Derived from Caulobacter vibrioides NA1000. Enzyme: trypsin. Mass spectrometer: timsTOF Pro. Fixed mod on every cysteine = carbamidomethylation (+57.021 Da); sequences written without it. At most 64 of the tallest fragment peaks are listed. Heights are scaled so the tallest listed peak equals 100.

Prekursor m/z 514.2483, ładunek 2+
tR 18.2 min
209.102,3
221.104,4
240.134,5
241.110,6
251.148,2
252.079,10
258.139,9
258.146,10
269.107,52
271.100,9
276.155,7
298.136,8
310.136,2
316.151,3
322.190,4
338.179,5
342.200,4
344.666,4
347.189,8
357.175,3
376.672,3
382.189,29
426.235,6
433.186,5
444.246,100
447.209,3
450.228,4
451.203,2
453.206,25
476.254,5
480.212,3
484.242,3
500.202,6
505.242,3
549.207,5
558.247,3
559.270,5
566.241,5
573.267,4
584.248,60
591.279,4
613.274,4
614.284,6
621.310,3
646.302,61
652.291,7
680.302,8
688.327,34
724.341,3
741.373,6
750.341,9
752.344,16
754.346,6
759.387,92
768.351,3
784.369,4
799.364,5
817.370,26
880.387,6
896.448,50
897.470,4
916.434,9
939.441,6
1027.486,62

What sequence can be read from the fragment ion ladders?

The precursor ion (m/z 514.2483, charge 2+) has a neutral mass of 1026.482 Da.

The y series goes from the C-terminus, and its starting value is water plus a proton (19.018):
y2 276.155: +257.137 = possibly E + K, or R + T
y3 347.189: +71.034 = A
y4 444.246: +97.057 = P
y5 559.270: +115.024 = D
y6 646.302: +87.032 = S
y7 759.387: +113.085 = L/I
y8 896.448: +137.061 = H
What is left from the last y ion to MH+: 131.04 = M

The b series goes from the N-terminus, and its starting value is a proton (1.007):
b2 269.107: +268.100 = possibly H + M
b3 382.189: +113.082 = L/I
b5 584.248: +202.059 = possibly A + M, or D + S
b7 752.344: +168.096 = possibly A + P
Subtracting water and the last b ion from MH+: 257.13 = possibly A + W, or E + K, or R + T

Sequence with mass gaps: MHLSDPA(257.137 Da). L stands for leucine or isoleucine, which have the same mass.

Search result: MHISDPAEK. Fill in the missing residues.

The gap of 257.137 is EK, calculated 257.138.
Whole peptide: calculated 1026.480 Da, measured 1026.482.

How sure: 0.99
Peak annotations:
mz,ion
276.155,y2
347.189,y3
444.246,y4
559.270,y5
646.302,y6
759.387,y7
896.448,y8
269.107,b2
382.189,b3
584.248,b5
752.344,b7
376.672,b7²⁺
258.146,y2-H2O
426.235,y4-H2O
741.373,y7-H2O
566.241,b5-H2O
241.110,a2
724.341,a7
505.242,parent-H2O²⁺
1027.486,parent
251.148,internal-HI
316.151,internal-ISD
338.179,internal-HIS
453.206,internal-HISD